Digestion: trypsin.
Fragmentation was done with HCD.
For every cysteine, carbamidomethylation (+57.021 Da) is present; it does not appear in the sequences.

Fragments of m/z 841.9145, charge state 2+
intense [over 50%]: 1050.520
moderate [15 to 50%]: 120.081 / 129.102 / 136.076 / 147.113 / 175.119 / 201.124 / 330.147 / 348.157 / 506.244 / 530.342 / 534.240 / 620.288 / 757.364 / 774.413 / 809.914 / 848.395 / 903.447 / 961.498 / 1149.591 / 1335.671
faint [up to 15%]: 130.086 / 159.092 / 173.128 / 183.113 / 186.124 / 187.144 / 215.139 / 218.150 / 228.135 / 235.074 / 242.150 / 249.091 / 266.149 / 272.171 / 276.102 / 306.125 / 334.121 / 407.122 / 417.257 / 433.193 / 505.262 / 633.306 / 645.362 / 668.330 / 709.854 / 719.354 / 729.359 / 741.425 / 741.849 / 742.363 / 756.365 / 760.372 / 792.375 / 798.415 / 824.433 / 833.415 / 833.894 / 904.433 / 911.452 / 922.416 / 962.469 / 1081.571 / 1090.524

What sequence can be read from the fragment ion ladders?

The neutral mass is 1681.814 Da for the 2+ precursor at m/z 841.9145.

Beginning at water plus a proton (19.018), read the y ions from the C-terminus:
y1 147.113: +128.095 = K
y(n) 417.257: +270.144 = a gap consistent with N + R
y(n) 530.342: +113.085 = L/I
y(n) 645.362: +115.020 = D
y(n) 774.413: +129.051 = E
y(n) 903.447: +129.034 = E
y(n) 1050.520: +147.073 = F
y(n) 1149.591: +99.071 = V
y(n) 1335.671: +186.080 = W
MH+ - last y ion: 347.15 = an unread stretch

Reading from the N-terminal end, the b series starts at a proton (1.007):
b2 201.124: +200.117 = a gap consistent with L/I + S, or T + V
b3 348.157: +147.033 = M(+15.99)
b4 534.240: +186.083 = W
b5 633.306: +99.066 = V

Sequence with mass gaps: [200.117]M[Oxidation]WVFEEDL[270.144]K. Leu and Ile weigh the same, so both are written L.

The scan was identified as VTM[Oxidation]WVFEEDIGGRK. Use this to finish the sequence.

The gap of 200.117 is VT, calculated 200.116.
The gap of 270.144 is GGR, calculated 270.144.
Whole peptide: calculated 1681.813 Da, measured 1681.814.

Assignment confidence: secure
Identified fragments: {"147.113": "y1", "417.257": "y4", "530.342": "y5", "645.362": "y6", "774.413": "y7", "903.447": "y8", "1050.520": "y9", "1149.591": "y10", "1335.671": "y11", "668.330": "y11 2+", "741.849": "y12 2+", "792.375": "y13 2+", "201.124": "b2", "348.157": "b3", "534.240": "b4", "633.306": "b5", "129.102": "y1-H2O", "130.086": "y1-NH3", "709.854": "y12-CH4SO 2+", "183.113": "b2-H2O", "330.147": "b3-H2O", "173.128": "a2", "506.244": "a4", "809.914": "precursor-CH4SO 2+", "833.415": "precursor-NH3 2+", "228.135": "IGG internal", "249.091": "TM[Oxidation] internal", "306.125": "M[Oxidation]W-CO internal", "334.121": "M[Oxidation]W internal", "433.193": "M[Oxidation]WV internal", "120.081": "imm. F", "159.092": "imm. W"}